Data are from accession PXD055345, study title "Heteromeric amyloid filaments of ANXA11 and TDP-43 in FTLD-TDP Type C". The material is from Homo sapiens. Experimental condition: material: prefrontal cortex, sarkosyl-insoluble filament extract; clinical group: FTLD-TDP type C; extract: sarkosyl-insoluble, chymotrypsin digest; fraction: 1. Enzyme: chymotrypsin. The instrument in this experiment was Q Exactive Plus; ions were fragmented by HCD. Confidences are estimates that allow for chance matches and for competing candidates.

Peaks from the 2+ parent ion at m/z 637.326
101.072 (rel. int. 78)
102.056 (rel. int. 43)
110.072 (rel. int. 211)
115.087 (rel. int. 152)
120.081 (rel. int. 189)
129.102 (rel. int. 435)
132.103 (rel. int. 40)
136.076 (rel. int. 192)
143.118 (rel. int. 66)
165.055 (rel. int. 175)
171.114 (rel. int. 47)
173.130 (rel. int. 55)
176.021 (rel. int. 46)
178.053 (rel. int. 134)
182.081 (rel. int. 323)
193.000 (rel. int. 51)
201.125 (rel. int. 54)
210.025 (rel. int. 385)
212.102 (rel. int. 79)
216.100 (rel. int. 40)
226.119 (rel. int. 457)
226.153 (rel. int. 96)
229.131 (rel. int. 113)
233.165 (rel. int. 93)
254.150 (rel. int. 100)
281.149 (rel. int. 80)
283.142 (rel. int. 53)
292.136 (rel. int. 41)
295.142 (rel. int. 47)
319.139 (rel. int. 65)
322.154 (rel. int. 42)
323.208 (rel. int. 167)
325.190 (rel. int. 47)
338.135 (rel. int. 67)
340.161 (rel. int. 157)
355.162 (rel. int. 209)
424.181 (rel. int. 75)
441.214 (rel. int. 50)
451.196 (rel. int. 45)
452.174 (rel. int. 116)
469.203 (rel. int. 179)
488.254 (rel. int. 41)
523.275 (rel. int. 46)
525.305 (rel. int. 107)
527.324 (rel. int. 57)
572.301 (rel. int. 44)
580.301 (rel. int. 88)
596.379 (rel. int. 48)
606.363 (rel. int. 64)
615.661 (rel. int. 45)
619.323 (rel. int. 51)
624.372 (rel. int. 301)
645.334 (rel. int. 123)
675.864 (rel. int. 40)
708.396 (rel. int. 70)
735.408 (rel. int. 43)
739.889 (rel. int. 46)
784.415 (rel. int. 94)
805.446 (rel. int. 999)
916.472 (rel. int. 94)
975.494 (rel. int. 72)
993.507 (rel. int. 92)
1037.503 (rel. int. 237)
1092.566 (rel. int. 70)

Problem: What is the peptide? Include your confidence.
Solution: GGPQEPPKTTVY
ID confidence: 99%
Other contenders: none close

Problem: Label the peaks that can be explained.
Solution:
805.446,y7+
182.081,y1+
624.372,int(PPKTTV)
355.162,int(PQE)
136.076,immonium Y
469.203,b5+
323.208,int(PPK)
340.161,b4+
452.174,b5-NH3+
525.305,int(PPKTT)
916.472,y8-H2O+
993.507,b10+
580.301,y10++
281.149,y2+
212.102,b3+
101.072,immonium Q
975.494,b10-H2O+
708.396,y6+
1092.566,b11+
283.142,int(GPQ)
451.196,b5-H2O+
102.056,immonium E
322.154,b4-H2O+
488.254,b10-H2O++

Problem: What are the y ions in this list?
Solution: y1, y2, y6, y7 and y10.

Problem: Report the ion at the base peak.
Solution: That's y7+ at m/z 805.446, in other words the last 7 residues (PPKTTVY), charge 1+.